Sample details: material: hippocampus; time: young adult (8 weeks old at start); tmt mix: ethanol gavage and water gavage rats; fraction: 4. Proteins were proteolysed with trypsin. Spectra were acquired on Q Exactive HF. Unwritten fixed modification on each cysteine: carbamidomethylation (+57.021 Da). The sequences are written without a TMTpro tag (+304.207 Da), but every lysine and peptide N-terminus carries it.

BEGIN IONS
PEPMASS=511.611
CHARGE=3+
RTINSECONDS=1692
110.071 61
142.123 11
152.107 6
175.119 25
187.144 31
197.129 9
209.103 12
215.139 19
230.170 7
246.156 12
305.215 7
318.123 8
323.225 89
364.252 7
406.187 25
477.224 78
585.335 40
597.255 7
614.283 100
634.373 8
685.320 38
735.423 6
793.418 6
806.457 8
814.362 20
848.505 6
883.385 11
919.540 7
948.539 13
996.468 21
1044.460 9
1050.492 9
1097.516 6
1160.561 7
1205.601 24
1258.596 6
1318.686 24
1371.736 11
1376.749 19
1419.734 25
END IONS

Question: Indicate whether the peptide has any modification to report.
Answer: No modifications to list.

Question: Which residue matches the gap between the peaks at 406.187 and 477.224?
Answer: Subtraction gives 71.037, which matches the residue mass of alanine (A) (71.037).

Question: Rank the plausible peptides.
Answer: LTLSEAHAACR [0.99]

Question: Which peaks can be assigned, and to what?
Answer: y5 (614.283), y4 (477.224), immonium H (110.071), y6 (685.320), int(TL-CO) (187.144), y1 (175.119), y3 (406.187), y9-H2O (996.468), y7 (814.362), int(TL) (215.139), int(AH) (209.103), y8-H2O (883.385), int(TL-H2O) (197.129), y2-NH3 (318.123), y5-NH3 (597.255), b6 (919.540), intact tag (305.215), y10-H2O (1097.516), b5 (848.505)

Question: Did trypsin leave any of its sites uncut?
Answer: The peptide contains none.

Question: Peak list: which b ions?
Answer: b5 and b6.